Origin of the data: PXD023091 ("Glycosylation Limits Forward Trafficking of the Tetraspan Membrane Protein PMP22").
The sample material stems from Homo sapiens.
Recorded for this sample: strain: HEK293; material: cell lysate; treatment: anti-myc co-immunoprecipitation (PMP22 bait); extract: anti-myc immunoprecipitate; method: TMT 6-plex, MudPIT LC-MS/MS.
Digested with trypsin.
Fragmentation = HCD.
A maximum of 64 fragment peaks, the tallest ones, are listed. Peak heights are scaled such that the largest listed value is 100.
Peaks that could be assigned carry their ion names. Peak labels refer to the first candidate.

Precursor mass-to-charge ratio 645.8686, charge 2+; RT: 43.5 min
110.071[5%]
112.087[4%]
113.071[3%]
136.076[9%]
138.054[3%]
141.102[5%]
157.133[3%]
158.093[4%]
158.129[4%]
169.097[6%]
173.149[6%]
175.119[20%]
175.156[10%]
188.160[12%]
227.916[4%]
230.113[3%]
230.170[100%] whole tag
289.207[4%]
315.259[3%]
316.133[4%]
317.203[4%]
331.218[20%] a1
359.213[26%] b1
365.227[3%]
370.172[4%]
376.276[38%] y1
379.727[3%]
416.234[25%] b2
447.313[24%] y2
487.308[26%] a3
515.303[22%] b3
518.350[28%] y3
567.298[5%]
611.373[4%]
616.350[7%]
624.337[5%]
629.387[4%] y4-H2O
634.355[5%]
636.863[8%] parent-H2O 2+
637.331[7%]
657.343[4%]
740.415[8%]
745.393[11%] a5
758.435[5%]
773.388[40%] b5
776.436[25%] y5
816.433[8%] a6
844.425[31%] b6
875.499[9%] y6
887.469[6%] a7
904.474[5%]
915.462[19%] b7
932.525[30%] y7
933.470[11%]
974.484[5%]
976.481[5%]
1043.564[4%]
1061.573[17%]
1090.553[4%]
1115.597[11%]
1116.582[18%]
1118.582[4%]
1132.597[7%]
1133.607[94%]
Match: [TMT6plex]-EGVEEAAK[TMT6plex] (confidence 0.99)
Elemental formula: C50[13C]8H97N11[15N]2O19; Theoretical neutral mass: 1289.7233 Da; Precursor mass error: -0.5 ppm; Cleavages seen: 6 of 7; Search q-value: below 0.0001; From protein: Mitochondrial import inner membrane translocase subunit TIM44 (TIMM44, O43615); Taxon: Homo sapiens; Neutral mass: 1289.723 Da